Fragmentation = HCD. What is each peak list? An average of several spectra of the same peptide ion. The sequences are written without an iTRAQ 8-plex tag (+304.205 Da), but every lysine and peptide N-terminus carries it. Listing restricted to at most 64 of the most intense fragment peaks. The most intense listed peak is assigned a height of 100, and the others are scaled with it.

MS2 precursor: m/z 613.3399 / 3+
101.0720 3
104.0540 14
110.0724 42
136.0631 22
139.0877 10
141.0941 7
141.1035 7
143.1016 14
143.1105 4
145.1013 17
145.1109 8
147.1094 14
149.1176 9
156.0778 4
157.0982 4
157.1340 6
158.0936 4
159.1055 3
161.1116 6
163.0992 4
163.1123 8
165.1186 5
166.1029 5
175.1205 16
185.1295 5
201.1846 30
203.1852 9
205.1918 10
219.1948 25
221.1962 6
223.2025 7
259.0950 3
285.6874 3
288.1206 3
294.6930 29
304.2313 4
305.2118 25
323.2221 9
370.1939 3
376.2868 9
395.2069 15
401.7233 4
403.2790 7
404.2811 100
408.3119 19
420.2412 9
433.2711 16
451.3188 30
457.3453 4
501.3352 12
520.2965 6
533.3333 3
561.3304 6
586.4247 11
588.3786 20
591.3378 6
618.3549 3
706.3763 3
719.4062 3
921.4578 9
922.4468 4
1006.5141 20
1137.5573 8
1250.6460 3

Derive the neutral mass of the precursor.
1836.998 Da = 3 × (m/z − 1.00728).

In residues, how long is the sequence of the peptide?
11 residues.

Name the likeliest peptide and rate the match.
{"QQGTTADMIHK": 0.99}

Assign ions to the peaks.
[(101.07, "imm Q"), (104.05, "imm M"), (110.07, "imm H"), (288.12, "TAD internal"), (294.69, "y2^2"), (305.21, "whole tag"), (433.27, "b1"), (451.32, "y1"), (533.33, "a2"), (561.33, "b2"), (588.38, "y2"), (618.35, "b3"), (719.41, "b4"), (1006.51, "b7"), (1137.56, "b8"), (1250.65, "b9")]

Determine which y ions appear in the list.
y1 and y2.

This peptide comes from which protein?
Oxaloacetate tautomerase YcgM (ycgM, P76004), residues 158 to 168.